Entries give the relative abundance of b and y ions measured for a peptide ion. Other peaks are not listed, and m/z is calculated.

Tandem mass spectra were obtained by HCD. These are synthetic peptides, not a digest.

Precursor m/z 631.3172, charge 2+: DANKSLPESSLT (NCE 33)
1. 120.066|19% (y1)
2. 187.071|19% (b2)
3. 233.150|28% (y2)
4. 301.114|10% (b3)
5. 320.182|1% (y3)
6. 363.693|17% (b7++)
7. 407.214|3% (y4)
8. 428.214|18% (b8++)
9. 429.209|15% (b4)
10. 471.730|5% (b9++)
11. 515.246|5% (b10++)
12. 516.241|18% (b5)
13. 536.256|1% (y5)
14. 629.325|100% (b6)
15. 633.309|42% (y6)
16. 726.378|3% (b7)
17. 746.393|2% (y7)
18. 855.421|20% (b8)
19. 942.453|8% (b9)
20. 961.520|2% (y9)
21. 1029.485|28% (b10)
22. 1075.563|2% (y10)
23. 1142.569|1% (b11)

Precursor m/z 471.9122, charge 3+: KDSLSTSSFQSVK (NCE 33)
1. 147.113|60% (y1)
2. 244.129|40% (b2)
3. 246.181|24% (y2)
4. 266.142|3% (b5++)
5. 304.674|10% (y5++)
6. 331.161|34% (b3)
7. 333.213|61% (y3)
8. 348.190|6% (y6++)
9. 442.230|4% (y8++)
10. 444.245|85% (b4)
11. 461.272|61% (y4)
12. 477.232|2% (b9++)
13. 531.277|27% (b5)
14. 542.288|1% (y10++)
15. 608.340|88% (y5)
16. 632.325|18% (b6)
17. 695.372|100% (y6)
18. 719.357|6% (b7)
19. 782.404|56% (y7)
20. 806.389|6% (b8)
21. 883.452|12% (y8)

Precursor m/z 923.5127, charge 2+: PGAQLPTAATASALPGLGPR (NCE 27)
1. 155.081|4% (b2)
2. 226.119|7% (b3)
3. 329.193|4% (y3)
4. 354.177|43% (b4)
5. 467.261|68% (b5)
6. 564.314|3% (b6)
7. 596.352|19% (y6)
8. 665.362|3% (b7)
9. 690.386|4% (y15++)
10. 709.436|4% (y7)
11. 736.399|6% (b8)
12. 746.928|4% (y16++)
13. 780.473|3% (y8)
14. 807.436|5% (b9)
15. 867.505|8% (y9)
16. 908.484|4% (b10)
17. 938.542|7% (y10)
18. 979.521|2% (b11)
19. 1039.589|14% (y11)
20. 1110.627|13% (y12)
21. 1137.590|2% (b13)
22. 1181.664|5% (y13)
23. 1250.674|6% (b14)
24. 1282.711|6% (y14)
25. 1379.764|100% (y15)
26. 1492.848|7% (y16)

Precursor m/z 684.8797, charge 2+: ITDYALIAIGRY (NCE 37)
1. 182.081|8% (y1)
2. 215.139|35% (b2)
3. 330.166|42% (b3)
4. 338.182|8% (y2)
5. 395.204|44% (y3)
6. 493.229|5% (b4)
7. 508.288|36% (y4)
8. 564.266|23% (b5)
9. 579.325|100% (y5)
10. 677.350|5% (b6)
11. 692.409|83% (y6)
12. 790.435|1% (b7)
13. 805.493|69% (y7)
14. 861.472|1% (b8)
15. 876.530|61% (y8)
16. 974.556|1% (b9)
17. 1039.594|35% (y9)
18. 1154.620|43% (y10)
19. 1255.668|22% (y11)